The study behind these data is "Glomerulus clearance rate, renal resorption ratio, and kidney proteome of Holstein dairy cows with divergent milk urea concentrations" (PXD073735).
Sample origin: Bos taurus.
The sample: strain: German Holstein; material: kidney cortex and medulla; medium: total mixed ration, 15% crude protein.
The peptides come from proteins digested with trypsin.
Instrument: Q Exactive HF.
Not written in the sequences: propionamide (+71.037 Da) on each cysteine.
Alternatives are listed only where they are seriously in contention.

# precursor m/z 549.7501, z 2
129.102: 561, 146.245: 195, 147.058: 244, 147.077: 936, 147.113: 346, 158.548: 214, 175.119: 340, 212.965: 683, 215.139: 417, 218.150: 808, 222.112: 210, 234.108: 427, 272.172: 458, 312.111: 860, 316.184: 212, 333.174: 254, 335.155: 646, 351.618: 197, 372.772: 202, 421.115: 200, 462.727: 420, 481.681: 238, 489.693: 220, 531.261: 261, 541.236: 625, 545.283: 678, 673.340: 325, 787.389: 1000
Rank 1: CHNQPCVR
Estimated probability: 0.99
Also possible: nothing close
PTMs: only the fixed ones; Error: -0.2 ppm; Backbone bonds with an ion: 5 of 7; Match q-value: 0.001; Protein's organism: Bos taurus; Neutral mass: 1097.486 Da; Order taken from the database: P5-V7
Peak assignments: 147.06 [a1]; 175.12 [y1]; 312.11 [b2]; 462.73 [y7²⁺]; 541.24 [p-NH3²⁺]; 545.28 [y4]; 673.34 [y5]; 787.39 [y6]